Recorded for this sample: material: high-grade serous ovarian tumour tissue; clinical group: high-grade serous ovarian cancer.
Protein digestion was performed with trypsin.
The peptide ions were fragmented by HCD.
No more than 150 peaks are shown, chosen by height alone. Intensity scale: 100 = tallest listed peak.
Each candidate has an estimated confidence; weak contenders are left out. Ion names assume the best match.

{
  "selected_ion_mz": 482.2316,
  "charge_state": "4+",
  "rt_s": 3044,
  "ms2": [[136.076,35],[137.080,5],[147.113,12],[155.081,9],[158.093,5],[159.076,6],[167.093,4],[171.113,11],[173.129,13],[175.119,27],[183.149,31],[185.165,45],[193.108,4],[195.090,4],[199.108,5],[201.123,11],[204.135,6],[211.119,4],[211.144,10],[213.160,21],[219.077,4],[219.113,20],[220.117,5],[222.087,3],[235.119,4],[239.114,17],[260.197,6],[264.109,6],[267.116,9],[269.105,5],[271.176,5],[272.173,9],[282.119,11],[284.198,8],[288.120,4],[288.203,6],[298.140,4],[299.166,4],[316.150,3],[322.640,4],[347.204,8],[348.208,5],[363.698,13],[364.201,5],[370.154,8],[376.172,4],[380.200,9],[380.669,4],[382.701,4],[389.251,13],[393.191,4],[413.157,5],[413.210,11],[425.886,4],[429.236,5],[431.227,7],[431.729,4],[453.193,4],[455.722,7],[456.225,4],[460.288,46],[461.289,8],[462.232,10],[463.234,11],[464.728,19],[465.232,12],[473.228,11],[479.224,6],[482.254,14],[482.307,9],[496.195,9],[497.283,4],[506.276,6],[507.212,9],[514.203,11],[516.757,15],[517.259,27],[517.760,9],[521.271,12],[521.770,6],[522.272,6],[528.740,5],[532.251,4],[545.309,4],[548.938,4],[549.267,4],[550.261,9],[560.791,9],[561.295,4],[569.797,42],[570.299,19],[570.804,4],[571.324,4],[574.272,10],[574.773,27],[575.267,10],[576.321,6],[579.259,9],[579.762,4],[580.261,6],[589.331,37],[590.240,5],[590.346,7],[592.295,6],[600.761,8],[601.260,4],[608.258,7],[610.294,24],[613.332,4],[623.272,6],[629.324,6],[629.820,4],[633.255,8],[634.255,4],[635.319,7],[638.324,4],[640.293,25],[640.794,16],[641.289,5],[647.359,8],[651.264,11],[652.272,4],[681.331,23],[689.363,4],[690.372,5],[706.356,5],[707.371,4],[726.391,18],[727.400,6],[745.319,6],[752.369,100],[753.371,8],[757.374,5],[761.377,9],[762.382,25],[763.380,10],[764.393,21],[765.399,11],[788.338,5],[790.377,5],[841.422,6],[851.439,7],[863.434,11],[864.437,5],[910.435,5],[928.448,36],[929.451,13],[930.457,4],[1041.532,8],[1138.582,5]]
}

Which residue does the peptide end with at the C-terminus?
Arginine (R).

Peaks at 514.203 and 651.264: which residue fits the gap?
It works out to 137.061, which fits histidine (H) (residue mass 137.059).

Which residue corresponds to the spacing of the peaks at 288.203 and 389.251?
The gap amounts to 101.048; the matching residue is threonine (T) at residue mass 101.048.

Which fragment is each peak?
y1 +R 175.119, y2 +L 288.203, y3 +T 389.251, y4 +A 460.288, y5 +E 589.331, y6 +H 726.391, y6++ 363.698, y7 +D 841.422, y8 +S 928.448, y8++ 464.728, y9 +I 1041.532, y9++ 521.271, y10 +P 1138.582, y10++ 569.797, y10+++ 380.200, y11++ +H 638.324, y11+++ 425.886, y13++ +TH 757.374, y14+++ +M 548.938, b2 +[Carbamyl]-TH 282.119, b3 +M 413.157, b4 +T 514.203, b5 +H 651.264, b10++ 600.761, y1-NH3 158.093, y2-NH3 271.176, y5-H2O 571.324, y8-H2O 910.435, y8-H2O++ 455.722, y10-H2O++ 560.791, y11-H2O++ 629.324, b2-H2O 264.109, b4-H2O 496.195, b5-H2O 633.255, a5 623.272, internal ISD-H2O 298.140, internal ISD 316.150, internal HMT 370.154, internal THH 376.172, internal THHP 473.228, internal HMTH 507.212, internal PISDH 550.261, y6++ M+1 364.201, y8-H2O++ M+1 456.225, y4 M+1 461.289, y8++ M+1 465.232, y9++ M+1 521.770, y9++ M+2 522.272, y14+++ M+1 549.267, y10-H2O++ M+1 561.295, y10++ M+1 570.299, y10++ M+2 570.804, b10++ M+1 601.260, b5-H2O M+1 634.255, b5 M+1 652.272, y6 M+1 727.400, y8 M+1 929.451, y8 M+2 930.457

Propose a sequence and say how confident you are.
[Carbamyl]-THMTHHPISDHEATLR
Estimated probability: 99%

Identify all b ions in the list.
b2, b3, b4, b5 and b10.

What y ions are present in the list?
y1, y2, y3, y4, y5, y6, y7, y8, y9, y10, y11, y13 and y14.

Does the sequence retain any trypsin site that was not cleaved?
No missed sites.

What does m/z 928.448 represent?
m/z 928.448 corresponds to y8, i.e. the last 8 residues (SDHEATLR), charge 1+.